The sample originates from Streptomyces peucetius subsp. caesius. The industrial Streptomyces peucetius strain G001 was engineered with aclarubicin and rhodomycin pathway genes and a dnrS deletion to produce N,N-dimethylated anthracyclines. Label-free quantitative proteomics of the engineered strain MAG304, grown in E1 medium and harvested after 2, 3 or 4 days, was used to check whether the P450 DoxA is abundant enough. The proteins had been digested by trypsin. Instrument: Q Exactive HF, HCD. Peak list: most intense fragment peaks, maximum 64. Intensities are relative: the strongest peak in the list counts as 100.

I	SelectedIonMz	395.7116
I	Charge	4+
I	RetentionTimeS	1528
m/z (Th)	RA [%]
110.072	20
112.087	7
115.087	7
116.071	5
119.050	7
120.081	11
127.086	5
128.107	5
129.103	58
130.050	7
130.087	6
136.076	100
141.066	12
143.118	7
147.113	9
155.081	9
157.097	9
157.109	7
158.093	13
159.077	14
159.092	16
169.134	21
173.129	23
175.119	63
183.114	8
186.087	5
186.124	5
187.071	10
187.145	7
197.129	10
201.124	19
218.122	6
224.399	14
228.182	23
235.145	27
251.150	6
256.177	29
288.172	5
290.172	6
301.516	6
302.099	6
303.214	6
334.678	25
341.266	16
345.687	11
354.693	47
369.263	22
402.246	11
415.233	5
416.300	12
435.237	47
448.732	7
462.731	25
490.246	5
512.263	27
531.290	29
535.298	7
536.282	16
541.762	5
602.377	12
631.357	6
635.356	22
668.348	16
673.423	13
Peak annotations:
y1	175.119
y3	402.246
y4	531.290
y5	668.348
y5++	334.678
y7++	448.732
y9++	541.762
b2	256.177
b3	369.263
y1-H2O	157.109
y1-NH3	158.093
a2	228.182
a3	341.266
internal GED	302.099
imm H	110.072
imm R-NH3	112.087
Interpretation: RVLEGEDLHEQVR
Confidence in the match: 0.99
Theoretical neutral mass: 1578.8114 Da
Precursor mass error: +3.7 ppm
Share of listed intensity explained: 29%
Bond coverage: 8 of 12
Stretches of unproven order: R1-V2, G5-E6, D7-L8, Q11-V12